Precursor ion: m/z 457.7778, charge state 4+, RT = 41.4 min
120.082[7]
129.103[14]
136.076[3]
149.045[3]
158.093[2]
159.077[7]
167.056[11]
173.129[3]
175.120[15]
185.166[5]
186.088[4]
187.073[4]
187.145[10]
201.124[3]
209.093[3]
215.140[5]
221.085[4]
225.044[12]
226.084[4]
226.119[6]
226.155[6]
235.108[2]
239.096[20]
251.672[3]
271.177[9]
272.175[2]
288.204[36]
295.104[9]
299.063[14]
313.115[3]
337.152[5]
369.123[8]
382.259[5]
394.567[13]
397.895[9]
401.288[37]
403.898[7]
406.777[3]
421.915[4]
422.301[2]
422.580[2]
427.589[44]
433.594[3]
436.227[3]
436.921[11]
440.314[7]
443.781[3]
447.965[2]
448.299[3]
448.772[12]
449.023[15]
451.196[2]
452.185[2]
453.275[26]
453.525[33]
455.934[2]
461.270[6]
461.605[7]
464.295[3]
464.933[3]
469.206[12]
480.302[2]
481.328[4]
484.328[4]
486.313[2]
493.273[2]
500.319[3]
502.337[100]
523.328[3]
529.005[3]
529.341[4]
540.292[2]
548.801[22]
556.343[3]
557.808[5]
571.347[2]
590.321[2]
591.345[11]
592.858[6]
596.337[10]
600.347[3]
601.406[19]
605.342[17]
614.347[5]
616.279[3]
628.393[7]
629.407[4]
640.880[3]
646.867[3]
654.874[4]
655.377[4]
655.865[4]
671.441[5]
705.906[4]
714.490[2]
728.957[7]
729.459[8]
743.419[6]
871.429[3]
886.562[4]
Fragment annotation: {"y4": 502.337, "y3": 401.288, "y2": 288.204, "prec-NH3++++": 453.525, "prec-H2O++++": 453.275, "b9-H2O++": 548.801, "y5": 601.406, "b10-H2O++": 605.342, "y1": 175.120, "b4-H2O": 469.206, "internal TI-CO": 187.145, "y2-NH3": 271.177, "y12++ isotope": 729.459, "F immonium": 120.082, "y12++": 728.957, "internal PK": 226.155, "b10++": 614.347, "internal TI": 215.140, "y11++": 671.441, "internal RPK": 382.259, "b9++": 557.808, "b11-H2O++ isotope": 655.377, "y4-H2O": 484.328, "y13+++ isotope": 529.341, "b11-H2O++": 654.874, "b2-H2O": 226.084, "internal VRPK": 481.328, "y13+++": 529.005, "b5-H2O": 616.279, "y11+++ isotope": 448.299, "internal VT": 201.124, "y4++": 251.672, "internal VT-CO": 173.129, "b7-H2O++": 436.227, "b4-H2O++": 235.108, "y6": 714.490, "y1-NH3": 158.093, "y11+++": 447.965}
Proposed peptide: ENKDFVRPKLVTIIR (near certain, 99%)
Monoisotopic mass: 1827.0731 Da | Error: +4.9 ppm | Bonds covered: 9 of 14 | Protein match: Neuronal migration protein doublecortin (DCX, O43602) | Taxon: Homo sapiens | Precursor neutral mass: 1827.082 Da | Residues whose order the peaks leave open: E1-N2, F5-K9

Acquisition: Sample source (organism): Homo sapiens. Digestion: trypsin. Ions fragmented via HCD.